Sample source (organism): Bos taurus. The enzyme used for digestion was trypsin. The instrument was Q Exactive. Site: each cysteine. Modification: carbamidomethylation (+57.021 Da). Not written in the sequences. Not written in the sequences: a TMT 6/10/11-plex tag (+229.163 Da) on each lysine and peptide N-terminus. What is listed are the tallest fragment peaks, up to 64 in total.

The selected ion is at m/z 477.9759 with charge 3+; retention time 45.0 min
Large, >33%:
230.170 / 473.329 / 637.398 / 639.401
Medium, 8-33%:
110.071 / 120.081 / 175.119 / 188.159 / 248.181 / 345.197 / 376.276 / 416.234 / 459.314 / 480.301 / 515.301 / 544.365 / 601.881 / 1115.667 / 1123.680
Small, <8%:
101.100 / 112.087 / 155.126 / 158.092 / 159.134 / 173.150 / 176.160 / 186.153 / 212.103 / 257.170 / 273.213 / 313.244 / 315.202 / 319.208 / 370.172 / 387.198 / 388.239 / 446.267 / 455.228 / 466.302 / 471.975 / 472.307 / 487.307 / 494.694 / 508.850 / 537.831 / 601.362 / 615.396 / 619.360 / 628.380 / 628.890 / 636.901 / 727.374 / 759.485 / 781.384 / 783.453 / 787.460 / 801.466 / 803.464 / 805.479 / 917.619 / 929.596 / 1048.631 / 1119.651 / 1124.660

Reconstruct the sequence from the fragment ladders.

The precursor, m/z 477.9759 with charge state 3+, has neutral mass 1430.906 Da.

y series read C-terminus first; origin at water plus a proton (19.018):
y1 376.276: +357.258 = K(+229.16)
y2 473.329: +97.053 = P
y4 917.619: +444.290 = a gap that fits K(+229.16) + S (order open)
Last y -> MH+ (whole peptide): 514.29 = a gap that fits E + R, or V + W, after taking off the terminal +229.16 (order open)

b series, reading in from the N-terminus, initial value a proton (1.007):
b1 345.197: +344.190 = maybe D, after taking off the terminal +229.16
b2 416.234: +71.037 = A
b3 515.301: +99.067 = V

Reading, N- to C-terminus: [344.190]AV[444.290]PK (unresolved stretches are given as masses).

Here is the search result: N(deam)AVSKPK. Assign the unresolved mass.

344.190: (tmt)-N(deam), 344.190 by calculation
444.290: SK(tmt), 444.290 by calculation
The whole peptide comes to 1430.907 Da, against 1430.906 measured.

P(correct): 98%
Explained peaks:
ion	m/z
cleaved tag	230.170
b1	345.197
y1	376.276
a2	388.239
b2	416.234
y4++	459.314
p-H2O+++	471.975
p-H2O+++ isotope	472.307
y2	473.329
b5++	480.301
a3	487.307
y5++	508.850
b3	515.301
y6++	544.365
y4	917.619